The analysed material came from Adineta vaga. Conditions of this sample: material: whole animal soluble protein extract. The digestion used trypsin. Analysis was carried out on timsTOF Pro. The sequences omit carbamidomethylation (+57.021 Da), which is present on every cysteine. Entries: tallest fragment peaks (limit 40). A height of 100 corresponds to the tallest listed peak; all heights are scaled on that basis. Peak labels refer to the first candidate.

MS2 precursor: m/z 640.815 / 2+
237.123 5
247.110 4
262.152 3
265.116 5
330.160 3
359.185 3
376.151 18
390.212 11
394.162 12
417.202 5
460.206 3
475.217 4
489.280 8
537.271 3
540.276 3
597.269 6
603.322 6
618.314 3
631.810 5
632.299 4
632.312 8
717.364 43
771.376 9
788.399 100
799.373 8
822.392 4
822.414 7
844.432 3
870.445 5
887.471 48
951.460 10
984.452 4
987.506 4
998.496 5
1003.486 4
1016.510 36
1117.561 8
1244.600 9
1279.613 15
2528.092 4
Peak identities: y2 +SR 262.152, y3 +Q 390.212, y4 +V 489.280, y5 +N 603.322, y6 +N 717.364, y6 2+ 359.185, y7 +A 788.399, y8 +V 887.471, y9 +E 1016.510, y10 +T 1117.561, b2 +YT 265.116, b3 +E 394.162, y7-NH3 771.376, y8-NH3 870.445, y9-H2O 998.496, b2-H2O 247.110, b3-H2O 376.151, b4-H2O 475.217, a2 237.123, prec-H2O 2+ 631.810, prec-NH3 2+ 632.299
Best hit: YTEVANNVQSR, near certain
Mods: none; Chemical formula: C53H85N17O20; Calculated monoisotopic mass: 1279.6157 Da; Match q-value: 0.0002; Observed mass: 1279.615 Da; Stretches of unproven order: S10-R11